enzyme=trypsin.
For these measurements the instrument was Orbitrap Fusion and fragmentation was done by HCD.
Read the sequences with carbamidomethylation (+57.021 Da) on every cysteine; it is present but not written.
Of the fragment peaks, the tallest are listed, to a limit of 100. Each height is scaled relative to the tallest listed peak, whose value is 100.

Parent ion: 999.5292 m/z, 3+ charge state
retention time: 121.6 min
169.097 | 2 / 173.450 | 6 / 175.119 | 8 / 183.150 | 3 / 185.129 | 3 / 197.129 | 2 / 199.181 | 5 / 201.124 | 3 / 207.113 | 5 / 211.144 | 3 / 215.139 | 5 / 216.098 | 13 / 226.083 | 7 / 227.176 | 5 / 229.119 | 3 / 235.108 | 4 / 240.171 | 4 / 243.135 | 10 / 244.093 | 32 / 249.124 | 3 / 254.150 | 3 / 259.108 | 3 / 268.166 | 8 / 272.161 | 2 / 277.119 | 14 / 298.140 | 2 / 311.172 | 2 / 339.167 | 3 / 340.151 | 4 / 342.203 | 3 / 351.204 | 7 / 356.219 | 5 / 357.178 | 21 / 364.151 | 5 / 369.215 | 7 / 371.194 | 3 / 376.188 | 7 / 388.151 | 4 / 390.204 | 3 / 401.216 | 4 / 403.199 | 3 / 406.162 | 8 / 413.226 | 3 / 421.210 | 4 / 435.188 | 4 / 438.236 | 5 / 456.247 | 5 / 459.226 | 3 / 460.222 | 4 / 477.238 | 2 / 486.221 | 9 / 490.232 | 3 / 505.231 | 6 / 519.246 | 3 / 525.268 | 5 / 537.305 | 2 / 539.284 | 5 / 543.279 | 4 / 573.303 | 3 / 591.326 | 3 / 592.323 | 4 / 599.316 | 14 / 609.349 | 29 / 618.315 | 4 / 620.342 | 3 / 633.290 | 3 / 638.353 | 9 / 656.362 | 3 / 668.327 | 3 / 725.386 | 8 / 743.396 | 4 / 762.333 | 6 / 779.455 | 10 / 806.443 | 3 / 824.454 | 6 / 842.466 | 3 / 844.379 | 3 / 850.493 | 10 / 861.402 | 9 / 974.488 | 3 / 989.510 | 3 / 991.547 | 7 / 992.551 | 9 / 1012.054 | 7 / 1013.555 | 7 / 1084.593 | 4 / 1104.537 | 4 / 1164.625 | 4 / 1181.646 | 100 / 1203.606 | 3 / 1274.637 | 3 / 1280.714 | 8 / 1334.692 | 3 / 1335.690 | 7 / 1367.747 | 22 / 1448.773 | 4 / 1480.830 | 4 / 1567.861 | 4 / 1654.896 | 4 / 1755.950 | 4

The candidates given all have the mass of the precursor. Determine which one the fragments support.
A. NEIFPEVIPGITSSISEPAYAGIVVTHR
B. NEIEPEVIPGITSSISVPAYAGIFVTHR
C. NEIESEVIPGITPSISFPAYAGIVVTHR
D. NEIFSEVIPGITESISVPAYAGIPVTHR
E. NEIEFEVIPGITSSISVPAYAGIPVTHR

E

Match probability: 99%
Assigned peaks:
y11	1181.65
b2	244.09
y5	609.35
y13	1367.75
b3	357.18
int EF	277.12
a2	216.10
y8	850.49
int EI	243.14
y7	779.46
b7	861.40
b4	486.22
y12	1280.71
int IPG	268.17
y1	175.12
int EFE	406.16
int FEV	376.19
y20++	1012.05
b2-H2O	226.08
y9	1013.56
int PGIT	369.22
b6	762.33
int EFEV	505.23
int IT	215.14
int AY-CO	207.11
int PGITS	456.25
y17	1755.95
y16	1654.90
y10	1084.59
y5-NH3	592.32
b3-NH3	340.15
y14	1480.83
y15	1567.86
int EFE-H2O	388.15
int AY	235.11
y11-NH3	1164.63
int PAYAG	460.22
int PGITSS	543.28
y11++	591.33
b5	633.29
b8	974.49
int EF-H2O	259.11
int IEF	390.20
b3-H2O	339.17
int EF-CO	249.12
y3	413.23
int EV	229.12
b7-NH3	844.38
int EIEF	519.25
int PAYA	403.20
int IP	211.14
int GIT-H2O	254.15
int PAYAGI	573.30
int EVI	342.20
int IP-CO	183.15
int SI	201.12
int GIT	272.16
int PA	169.10
int VP	197.13